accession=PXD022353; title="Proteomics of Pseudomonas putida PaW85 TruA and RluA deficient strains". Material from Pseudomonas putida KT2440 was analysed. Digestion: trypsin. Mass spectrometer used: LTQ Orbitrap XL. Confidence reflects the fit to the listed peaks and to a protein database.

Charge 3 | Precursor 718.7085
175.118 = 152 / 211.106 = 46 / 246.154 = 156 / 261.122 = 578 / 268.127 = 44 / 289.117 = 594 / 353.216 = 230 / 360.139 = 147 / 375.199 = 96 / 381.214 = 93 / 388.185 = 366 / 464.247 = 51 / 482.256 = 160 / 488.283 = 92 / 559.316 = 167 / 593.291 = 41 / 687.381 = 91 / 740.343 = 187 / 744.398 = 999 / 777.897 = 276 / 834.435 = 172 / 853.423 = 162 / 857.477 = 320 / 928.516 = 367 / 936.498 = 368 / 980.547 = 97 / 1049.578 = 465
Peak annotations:
744.398	y7
928.516	y9
857.477	y8
353.216	a4
740.343	b7
559.316	y5
853.423	b8
482.256	b5
246.154	y2
175.118	y1
360.139	int TEE
375.199	y3
381.214	b4
488.283	y4
687.381	y6
464.247	b5-18
211.106	b2
268.127	b3
593.291	b6-18
Best hit: IN(-17.03)GITEEIMEIALGQALEAR 70%